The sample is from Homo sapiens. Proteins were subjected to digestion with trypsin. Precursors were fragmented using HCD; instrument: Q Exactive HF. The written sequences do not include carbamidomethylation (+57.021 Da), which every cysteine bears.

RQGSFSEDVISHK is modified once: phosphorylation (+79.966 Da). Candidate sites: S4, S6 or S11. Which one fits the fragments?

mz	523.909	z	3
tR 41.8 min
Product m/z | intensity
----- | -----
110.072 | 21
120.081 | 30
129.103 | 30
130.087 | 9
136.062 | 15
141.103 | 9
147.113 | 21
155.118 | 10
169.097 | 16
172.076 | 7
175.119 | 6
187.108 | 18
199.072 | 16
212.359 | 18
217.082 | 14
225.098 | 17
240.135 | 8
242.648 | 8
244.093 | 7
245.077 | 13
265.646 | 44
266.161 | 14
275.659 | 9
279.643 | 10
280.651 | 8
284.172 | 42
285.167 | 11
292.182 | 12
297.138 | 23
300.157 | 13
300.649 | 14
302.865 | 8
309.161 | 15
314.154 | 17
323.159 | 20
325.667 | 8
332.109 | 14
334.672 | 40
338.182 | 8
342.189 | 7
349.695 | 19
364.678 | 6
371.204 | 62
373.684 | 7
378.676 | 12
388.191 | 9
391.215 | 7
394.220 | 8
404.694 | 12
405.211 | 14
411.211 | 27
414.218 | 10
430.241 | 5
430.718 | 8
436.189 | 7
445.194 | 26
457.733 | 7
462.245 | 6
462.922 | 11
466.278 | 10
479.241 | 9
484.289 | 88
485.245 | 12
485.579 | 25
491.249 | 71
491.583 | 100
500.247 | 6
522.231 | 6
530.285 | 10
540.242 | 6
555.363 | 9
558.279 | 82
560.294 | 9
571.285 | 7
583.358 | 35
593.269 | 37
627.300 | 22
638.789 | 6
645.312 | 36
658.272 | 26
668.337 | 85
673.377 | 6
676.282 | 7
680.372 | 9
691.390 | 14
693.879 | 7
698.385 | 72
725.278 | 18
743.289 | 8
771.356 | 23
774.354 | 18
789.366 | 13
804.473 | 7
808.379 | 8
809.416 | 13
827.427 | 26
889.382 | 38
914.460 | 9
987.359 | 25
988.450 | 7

It is S4, and not S6, that fits y8^2+ at 457.733 and y8 at 914.460. With the modification on S4 there is a fit to y3 at 371.204, y4 at 484.289 and y6 at 698.385; with it on S11 there is not. The modification is on S4: RQGS[Phospho]FSEDVISHK.

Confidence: very high
Interpreted peaks: 110.072 = H immonium | 120.081 = F immonium | 129.103 = y1-H2O | 130.087 = y1-NH3 | 147.113 = y1 | 199.072 = internal SE-H2O | 217.082 = internal SE | 225.098 = internal SH | 242.648 = y4^2+ | 245.077 = internal ED | 266.161 = y2-H2O | 279.643 = b5-H3PO4^2+ | 284.172 = y2 | 285.167 = b2 | 292.182 = y5^2+ | 323.159 = b6-H3PO4^2+ | 332.109 = internal SED | 338.182 = internal ISH | 342.189 = b3 | 349.695 = y6^2+ | 371.204 = y3 | 405.211 = y7-H2O^2+ | 411.211 = b4-H3PO4 | 414.218 = y7^2+ | 445.194 = b8-H3PO4^2+ | 457.733 = y8^2+ | 466.278 = y4-H2O | 484.289 = y4 | 491.249 = precursor-H3PO4^3+ | 491.583 = precursor-H3PO4^3+ 13C | 558.279 = b5-H3PO4 | 583.358 = y5 | 645.312 = b6-H3PO4 | 680.372 = y6-H2O | 698.385 = y6 | 725.278 = b6-H2O | 743.289 = b6 | 774.354 = b7-H3PO4 | 809.416 = y7-H2O | 827.427 = y7 | 889.382 = b8-H3PO4 | 914.460 = y8 | 987.359 = b8 | 988.450 = b9-H3PO4